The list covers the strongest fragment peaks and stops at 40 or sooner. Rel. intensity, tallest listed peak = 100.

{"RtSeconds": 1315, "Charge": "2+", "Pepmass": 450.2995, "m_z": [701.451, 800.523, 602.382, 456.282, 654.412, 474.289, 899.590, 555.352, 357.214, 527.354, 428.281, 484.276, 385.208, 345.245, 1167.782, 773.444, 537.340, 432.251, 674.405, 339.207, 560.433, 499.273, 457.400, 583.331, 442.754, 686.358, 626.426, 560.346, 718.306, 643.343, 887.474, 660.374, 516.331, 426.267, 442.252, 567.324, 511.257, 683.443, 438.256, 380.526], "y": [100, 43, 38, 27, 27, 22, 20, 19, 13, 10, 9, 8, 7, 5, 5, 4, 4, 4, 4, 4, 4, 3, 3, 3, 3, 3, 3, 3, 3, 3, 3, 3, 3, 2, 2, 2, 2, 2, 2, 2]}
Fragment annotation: y6 at 701.451; y7 at 800.523; y5 at 602.382; y4-H2O at 456.282; b6 at 654.412; y4 at 474.289; precursor at 899.590; b5 at 555.352; a5 at 527.354; y3 at 345.245; b5-H2O at 537.340; y6-H2O at 683.443
Best match: VVVKEVVK
Confidence: 0.99
Other candidates: nothing close
PTMs: none | Calculated mass: 898.5852 Da | Matched intensity: 74% | Bonds covered: 6 of 7 | Organism: Homo sapiens | Order not shown by the fragments: V7-K8

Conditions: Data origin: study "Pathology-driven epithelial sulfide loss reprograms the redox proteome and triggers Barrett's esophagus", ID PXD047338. Sampled organism(s): Homo sapiens. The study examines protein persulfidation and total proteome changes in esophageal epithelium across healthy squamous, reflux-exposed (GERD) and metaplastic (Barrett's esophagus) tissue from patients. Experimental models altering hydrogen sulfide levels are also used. Biopsies lysed in HEN buffer with NBF-Cl; persulfidated proteins enriched (dimedone-based switch) or total proteome after methanol/chloroform precipitation; trypsin digestion, HLB desalting; nanoLC C18 gradient, timsTOF Pro 2 PASEF DDA; PEAKS Online. Experimental condition: material: esophageal biopsy. Proteolysis: trypsin. Run on timsTOF Pro 2.